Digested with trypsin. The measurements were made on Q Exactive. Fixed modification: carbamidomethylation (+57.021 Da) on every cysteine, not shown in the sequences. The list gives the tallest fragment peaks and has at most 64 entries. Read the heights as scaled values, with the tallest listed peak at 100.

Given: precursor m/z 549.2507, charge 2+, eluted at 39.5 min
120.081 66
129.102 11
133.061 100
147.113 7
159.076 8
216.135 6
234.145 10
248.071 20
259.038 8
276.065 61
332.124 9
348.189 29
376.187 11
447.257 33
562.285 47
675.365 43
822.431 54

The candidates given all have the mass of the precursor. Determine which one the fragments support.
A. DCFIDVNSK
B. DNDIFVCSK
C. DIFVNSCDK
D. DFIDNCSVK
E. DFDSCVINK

A fits best.

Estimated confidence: 99%
Peaks accounted for: 147.11 (y1); 234.15 (y2); 348.19 (y3); 447.26 (y4); 562.29 (y5); 675.37 (y6); 822.43 (y7); 276.07 (b2); 129.10 (y1-H2O); 216.14 (y2-H2O); 248.07 (a2); 376.19 (int(FID)); 120.08 (F immonium)